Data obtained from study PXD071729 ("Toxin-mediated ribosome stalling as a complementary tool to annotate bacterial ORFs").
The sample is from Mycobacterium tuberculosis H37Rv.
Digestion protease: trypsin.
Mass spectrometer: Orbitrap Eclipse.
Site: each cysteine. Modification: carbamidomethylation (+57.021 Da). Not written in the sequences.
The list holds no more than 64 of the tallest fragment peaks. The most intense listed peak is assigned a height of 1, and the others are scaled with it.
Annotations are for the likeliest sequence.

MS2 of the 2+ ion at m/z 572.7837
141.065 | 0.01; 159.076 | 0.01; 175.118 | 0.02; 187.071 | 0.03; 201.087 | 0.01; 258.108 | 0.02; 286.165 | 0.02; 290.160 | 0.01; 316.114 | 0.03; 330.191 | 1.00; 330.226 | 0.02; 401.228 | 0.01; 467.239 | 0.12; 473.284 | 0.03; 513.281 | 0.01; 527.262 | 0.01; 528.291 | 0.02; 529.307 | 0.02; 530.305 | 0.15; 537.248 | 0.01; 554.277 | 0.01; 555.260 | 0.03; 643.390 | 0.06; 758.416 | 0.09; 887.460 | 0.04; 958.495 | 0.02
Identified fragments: a2 159.076, y1 175.118, b2 187.071, b3 258.108, int. DAE 316.114, y5 473.284, y6-NH3 513.281, y6 530.305, y7 643.390, y8 758.416, y9 887.460, y10 958.495
Peptide call: ADAEDLGGGAIR (prob. 0.99)
Elemental formula: C46H77N15O19
Mass error: +0.7 ppm
Explained intensity: 28%
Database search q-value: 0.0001
Observed mass: 1143.553 Da
Stretches of unproven order: A1-D2, G8-I11